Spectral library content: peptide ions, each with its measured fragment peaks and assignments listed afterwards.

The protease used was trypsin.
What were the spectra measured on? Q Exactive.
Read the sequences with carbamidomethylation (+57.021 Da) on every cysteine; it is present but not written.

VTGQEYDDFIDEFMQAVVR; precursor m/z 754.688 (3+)
201.123	100 b2
703.391	95 y6
572.351	88 y5
175.119	86 y1
1094.527	83 y9
777.472	79
850.458	62 y7
444.292	54 y4
229.118	54 internal ID
459.171	45
346.090	38
979.505	36 y8
245.076	36 internal DE
274.187	33 y2
1281.677	27
373.255	27 y3
249.123	27 internal EF-28
908.361	26 b8
940.448	24
173.129	23 a2
200.103	21 internal QA
1117.524	21
1055.423	21 b9
1149.637	21
809.404	20
1283.573	20
1020.587	18
313.189	17
1038.610	17
901.441	16
555.330	16 y5-17
496.307	16
257.160	15 y2-17
277.119	15 internal EF
857.532	15
530.212	14
217.083	14 internal DE-28
185.129	14
961.495	14 y8-18
431.179	14
924.547	13
1380.753	13
294.183	13
856.529	13
186.089	12 internal GQ
344.146	12
315.132	12 internal GQE
392.148	12 internal DEF
515.248	12 b5
1002.496	12
287.136	12 internal TGQ
312.178	12
244.093	12
1056.440	11
185.056	11
1207.618	11 y10
260.107	11 internal MQ
158.093	11 y1-17
251.122	11
227.176	10
199.181	10
221.191	10
1166.645	10
1230.600	10
Match probability: 0.99

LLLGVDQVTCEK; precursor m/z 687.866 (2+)
199.180	100 a2
227.175	71 b2
1149.587	25
1035.475	24 y9
1050.529	23
517.333	20
537.232	18 y4
879.386	17 y7
949.482	16
632.360	15
1148.562	14 y10
848.434	13
747.383	10
436.184	9 y3
347.228	8
201.123	7 internal VT
636.301	7 y5
764.359	7 y6
173.128	6 internal VT-28
978.453	5 y8
824.096	4
507.757	4
185.091	4
1131.581	4
270.180	4 internal LGV
284.196	4 internal LLG
326.243	3
244.093	3 internal DQ
183.112	3 internal VT-18
246.181	3
1032.516	3
786.398	3
343.161	3 internal VDQ
171.112	3 internal LG
246.155	3
284.160	3
258.144	3 y2-18
460.312	2
276.155	2 y2
823.764	2
824.429	2
185.164	2
385.208	2 internal LGVD
484.201	2
1014.507	2
274.122	2
668.285	2
286.140	2
877.447	2
468.244	2
246.126	2
213.159	2
175.121	2
296.196	2
886.415	2
369.175	2
215.138	2
931.469	2
614.350	2
281.221	2
586.354	2
787.341	2
203.102	2
731.357	2
Match probability: 0.99

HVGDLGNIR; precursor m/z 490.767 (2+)
209.140	100 a2
744.400	77 y7
175.119	60 y1
572.352	56 y5
843.468	41 y8
237.135	37 b2
798.401	36
164.118	25
185.091	23
701.348	22
201.123	17
158.092	14 y1-17
644.327	14
459.253	12
213.087	12
157.097	11 internal VG
564.278	11
562.287	11
228.133	10 internal NI
312.178	9
244.165	9
200.140	8 internal NI-28
399.705	8
169.097	8
159.092	8
754.380	7
155.081	7
737.353	7
636.254	7
270.108	7
746.395	7
338.182	7
159.076	6
288.203	6 y2
204.134	6
183.113	6
433.241	6
522.216	6
808.385	6
825.419	6
683.339	6
173.128	6
261.155	6
258.145	6
195.077	6
673.222	6
169.060	6
336.131	6
192.112	5
684.327	5
186.088	5
187.071	5
419.996	5
513.192	5
248.160	5
687.372	5 y6
301.115	5
463.233	5
276.145	5 b3-18
217.081	5
329.089	5
226.119	5
398.167	5
558.197	5
Match probability: 0.99